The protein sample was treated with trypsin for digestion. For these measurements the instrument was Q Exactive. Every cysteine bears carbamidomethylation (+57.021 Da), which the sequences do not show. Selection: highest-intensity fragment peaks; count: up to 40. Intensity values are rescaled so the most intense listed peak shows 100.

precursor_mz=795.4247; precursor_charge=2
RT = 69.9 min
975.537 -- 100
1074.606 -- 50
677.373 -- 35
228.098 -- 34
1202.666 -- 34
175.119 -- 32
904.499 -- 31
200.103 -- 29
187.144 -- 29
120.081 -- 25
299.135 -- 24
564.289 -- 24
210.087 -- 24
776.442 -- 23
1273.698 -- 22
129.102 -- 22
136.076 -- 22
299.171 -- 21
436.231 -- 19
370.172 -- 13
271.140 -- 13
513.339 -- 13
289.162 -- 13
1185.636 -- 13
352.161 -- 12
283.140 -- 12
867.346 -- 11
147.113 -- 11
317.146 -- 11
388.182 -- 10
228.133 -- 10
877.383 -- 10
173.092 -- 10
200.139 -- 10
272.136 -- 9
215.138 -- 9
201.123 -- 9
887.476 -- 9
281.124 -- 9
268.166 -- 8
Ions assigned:
- y1, 175.119
- y2, 289.162
- y3, 436.231
- y4, 564.289
- y5, 677.373
- y6, 776.442
- y7, 904.499
- y8, 975.537
- y9, 1074.606
- y10, 1202.666
- y11, 1273.698
- b4, 317.146
- b5, 388.182
- y2-NH3, 272.136
- y7-NH3, 887.476
- y10-NH3, 1185.636
- b3-H2O, 228.098
- b4-H2O, 299.135
- b5-H2O, 370.172
- TA internal, 173.092
- AQ internal, 200.103
- QV-CO internal, 200.139
- QV internal, 228.133
- AAQ internal, 271.140
- AQV internal, 299.171
- immonium F, 120.081
Candidate: GSTAAQVAQVLQFNR (99%)
PTMs: none
Elemental formula: C68H112N22O22
Calculated monoisotopic mass: 1588.8322 Da
Measured neutral mass: 1588.835 Da
Order not shown by the fragments: G1-A4